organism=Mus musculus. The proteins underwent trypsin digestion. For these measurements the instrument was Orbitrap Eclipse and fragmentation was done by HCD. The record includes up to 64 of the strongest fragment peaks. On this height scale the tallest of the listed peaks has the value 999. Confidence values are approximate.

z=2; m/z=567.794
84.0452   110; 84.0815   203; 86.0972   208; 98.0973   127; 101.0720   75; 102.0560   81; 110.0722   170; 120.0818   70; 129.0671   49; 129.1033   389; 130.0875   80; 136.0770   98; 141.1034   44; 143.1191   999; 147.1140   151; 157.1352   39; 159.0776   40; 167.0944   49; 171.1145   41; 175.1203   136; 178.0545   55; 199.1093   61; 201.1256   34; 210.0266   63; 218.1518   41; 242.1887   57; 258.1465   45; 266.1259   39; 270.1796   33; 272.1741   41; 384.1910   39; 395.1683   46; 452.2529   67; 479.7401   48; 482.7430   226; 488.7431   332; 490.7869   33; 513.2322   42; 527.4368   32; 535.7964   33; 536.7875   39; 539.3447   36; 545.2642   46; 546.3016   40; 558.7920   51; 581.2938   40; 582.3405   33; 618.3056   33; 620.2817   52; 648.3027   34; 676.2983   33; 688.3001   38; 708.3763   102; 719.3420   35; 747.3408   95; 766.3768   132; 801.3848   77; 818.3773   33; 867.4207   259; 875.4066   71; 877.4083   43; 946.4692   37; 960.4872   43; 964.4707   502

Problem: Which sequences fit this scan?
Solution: (cam)-IPTGQEYAAK (90%)

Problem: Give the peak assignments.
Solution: a1 143.12, y9 964.47, y1-H2O 129.10, y8 867.42, y9^2 482.74, Imm-L/I 86.10, Imm-K-NH3 84.08, y1 147.11, y7 766.38, Imm-E-H2O 84.05, Imm-Y 136.08, Imm-E 102.06, y1-NH3 130.09, Imm-Q 101.07, y4 452.25, internal PT 199.11, parent-H2O^2 558.79, internal PTGQE 513.23, y2 218.15, b1 171.11, internal TG 159.08, y5 581.29, internal PTGQ 384.19, y9-H2O 946.47, y2-NH3 201.13, internal PTGQEY 676.30

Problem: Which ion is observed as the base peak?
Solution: m/z 143.1191 corresponds to a1, i.e. the first residue (I), charge 1+, minus CO.